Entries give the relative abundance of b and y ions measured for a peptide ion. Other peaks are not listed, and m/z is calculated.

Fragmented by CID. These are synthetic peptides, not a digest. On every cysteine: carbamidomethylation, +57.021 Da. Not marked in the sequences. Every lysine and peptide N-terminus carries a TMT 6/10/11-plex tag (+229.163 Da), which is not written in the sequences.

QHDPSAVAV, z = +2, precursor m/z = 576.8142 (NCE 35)
397.703	3	b5++
398.203	4	y8++
433.222	70	b6++
482.756	100	b7++
495.288	3	b2+
518.275	95	b8++
543.314	6	y6+
610.315	16	b3+
794.399	1	b5+
865.437	8	b6+
964.505	3	b7+

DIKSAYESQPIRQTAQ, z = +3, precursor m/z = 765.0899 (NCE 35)
345.197	15	b1+
407.233	1	y7++
408.273	8	b3++
451.789	9	b4++
458.281	5	b2+
487.308	23	b5++
568.839	27	b6++
603.321	10	y5+
633.361	52	b7++
660.831	2	y11++
676.877	29	b8++
696.349	5	y12++
716.405	100	y6+
739.865	2	y13++
740.906	67	b9++
789.432	7	b10++
813.458	64	y7+
815.539	6	b3+
845.974	14	b11++
902.571	4	b4+
918.494	13	y14++
924.025	8	b12++
941.516	7	y8+
973.608	7	b5+
975.036	42	y15++
988.054	8	b13++
1028.548	33	y9+
1038.578	15	b14++
1074.097	36	b15++
1136.672	3	b6+
1157.591	10	y10+
1265.714	3	b7+
1320.654	10	y11+
1352.746	2	b8+
1391.691	2	y12+
1478.723	3	y13+
1480.805	2	b9+

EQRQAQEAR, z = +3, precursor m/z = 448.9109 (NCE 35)
175.119	4	y1+
246.156	33	y2+
322.190	8	b3++
359.213	18	b1+
375.199	2	y3+
386.219	2	b4++
421.738	2	b5++
429.731	4	y7++
485.767	13	b6++
487.271	4	b2+
493.760	20	y8++
503.257	5	y4+
550.288	100	b7++
574.294	4	y5+
585.807	16	b8++
702.353	4	y6+

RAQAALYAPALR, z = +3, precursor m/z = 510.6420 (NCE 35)
175.119	23	y1+
193.639	4	b1++
228.650	21	y4++
264.169	2	y5++
288.203	4	y2+
293.187	8	b3++
328.706	16	b4++
345.700	3	y6++
359.240	9	y3+
364.224	63	b5++
386.271	3	b1+
402.242	2	y7++
420.766	65	b6++
437.761	3	y8++
456.293	96	y4+
457.308	29	b2+
473.279	2	y9++
502.298	59	b7++
527.330	59	y5+
537.309	4	y10++
537.817	100	b8++
572.827	2	y11++
585.367	4	b3+
586.343	29	b9++
621.861	96	b10++
656.404	5	b4+
678.404	47	b11++
690.393	74	y6+
727.441	19	b5+
803.477	21	y7+
840.525	20	b6+
874.515	10	y8+
945.552	3	y9+
1003.589	6	b7+
1073.610	2	y10+
1074.626	11	b8+
1242.716	3	b10+

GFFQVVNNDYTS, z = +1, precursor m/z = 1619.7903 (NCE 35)
581.328	9	b3+
709.387	46	b4+
808.456	51	b5+
812.342	1	y7+
907.524	50	b6+
1021.567	25	b7+
1039.469	1	y9+
1135.610	22	b8+
1250.637	100	b9+
1413.700	44	b10+
1514.748	47	b11+

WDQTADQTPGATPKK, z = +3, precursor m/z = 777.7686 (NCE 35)
376.276	7	y1+
416.250	27	b1+
466.321	13	y4++
501.839	4	y5++
530.350	5	y6++
531.276	33	b2+
578.876	100	y7++
629.400	12	y8++
659.335	12	b3+
693.429	31	y9++
733.534	7	y2+
750.943	6	y10++
760.383	10	b4+
786.461	2	y11++
830.586	42	y3+
831.420	32	b5+
836.985	6	y12++
901.015	17	y13++
931.634	14	y4+
946.447	50	b6+
958.528	10	y14++
978.515	5	b14++
1002.671	10	y5+
1059.693	6	y6+
1074.505	15	b7+
1156.745	36	y7+
1175.553	24	b8+
1257.793	3	y8+
1329.627	2	b10+
1400.664	4	b11+
1501.712	2	b12+

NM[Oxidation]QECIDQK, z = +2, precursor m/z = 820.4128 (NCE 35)
344.213	6	b1+
376.276	8	y1+
491.249	2	b2+
504.334	100	y2+
619.361	12	y3+
732.445	5	y4+
748.350	8	b4+
892.476	15	y5+
908.380	3	b5+
1021.519	12	y6+
1136.491	67	b7+
1149.577	4	y7+
1264.550	4	b8+
1296.613	2	y8+